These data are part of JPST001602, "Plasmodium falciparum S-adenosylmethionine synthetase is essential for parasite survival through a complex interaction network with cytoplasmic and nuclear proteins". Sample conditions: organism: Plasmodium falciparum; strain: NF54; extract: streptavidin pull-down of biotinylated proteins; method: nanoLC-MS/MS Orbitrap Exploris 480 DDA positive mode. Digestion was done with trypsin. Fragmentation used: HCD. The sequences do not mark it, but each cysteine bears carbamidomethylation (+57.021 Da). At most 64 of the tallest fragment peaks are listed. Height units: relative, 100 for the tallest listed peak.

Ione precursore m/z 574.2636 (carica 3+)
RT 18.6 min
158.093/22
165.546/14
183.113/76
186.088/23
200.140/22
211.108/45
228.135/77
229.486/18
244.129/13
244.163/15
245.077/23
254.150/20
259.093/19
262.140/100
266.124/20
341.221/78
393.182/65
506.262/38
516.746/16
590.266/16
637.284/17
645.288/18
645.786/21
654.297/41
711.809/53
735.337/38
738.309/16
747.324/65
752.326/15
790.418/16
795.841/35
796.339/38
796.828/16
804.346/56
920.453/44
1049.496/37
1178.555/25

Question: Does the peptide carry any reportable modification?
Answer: The answer is no.

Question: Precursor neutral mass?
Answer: Mass (neutral) 1719.769 Da, computed as (m/z − 1.00728) × 3.

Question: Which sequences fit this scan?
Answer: LNADEEEGKNDIMDK [0.99]

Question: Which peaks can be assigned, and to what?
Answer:
158.09,internal NA-CO
186.09,internal NA
200.14,a2
211.11,b2-NH3
228.14,b2
244.13,y2-H2O
245.08,internal DE
259.09,internal EE
262.14,y2
393.18,y3
506.26,y4
516.75,y9-NH3²⁺
645.29,y11-H2O²⁺
645.79,y11-NH3²⁺
654.30,y11²⁺
711.81,y12²⁺
735.34,y6
738.31,y13-H2O²⁺
747.32,y13²⁺
795.84,y14-NH3²⁺
796.34,y14-NH3²⁺ isotope
804.35,y14²⁺
920.45,y8
1049.50,y9
1178.56,y10

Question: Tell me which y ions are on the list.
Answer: y2, y3, y4, y6, y8, y9, y10, y11, y12, y13 and y14.